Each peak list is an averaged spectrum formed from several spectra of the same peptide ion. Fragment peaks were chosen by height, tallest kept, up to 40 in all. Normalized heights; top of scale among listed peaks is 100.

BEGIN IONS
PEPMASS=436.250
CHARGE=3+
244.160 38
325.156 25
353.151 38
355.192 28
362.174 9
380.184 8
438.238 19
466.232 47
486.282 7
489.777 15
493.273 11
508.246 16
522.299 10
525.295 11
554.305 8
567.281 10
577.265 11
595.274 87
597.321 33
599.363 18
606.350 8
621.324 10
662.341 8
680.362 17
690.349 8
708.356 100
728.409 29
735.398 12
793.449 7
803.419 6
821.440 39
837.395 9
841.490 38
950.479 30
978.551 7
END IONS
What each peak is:
244.160,y2 +PK
486.282,y4 +IE
599.363,y5 +I
728.409,y6 +E
841.490,y7 +I
978.551,y8 +H
489.777,y8(2+)
525.295,y9(2+) +A
597.321,y11(2+) +SG
466.232,b5
708.356,b7 +IE
821.440,b8 +I
355.192,y3-H2O
690.349,b7-H2O
803.419,b8-H2O
438.238,a5
680.362,a7
793.449,a8
353.151,int(SGAH)
362.174,int(HIE-H2O)
380.184,int(HIE)
493.273,int(HIEI)
First choice: ISGAHIEIIEPK (prob. 0.99)
Mods: none | Monoisotopic mass: 1305.7293 Da | Explained intensity: 69% | Order not fixed by the main ion series: S2-G3, I9-E10, P11-K12

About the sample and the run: The sample under study is from Zea mays. Fragmented by CID.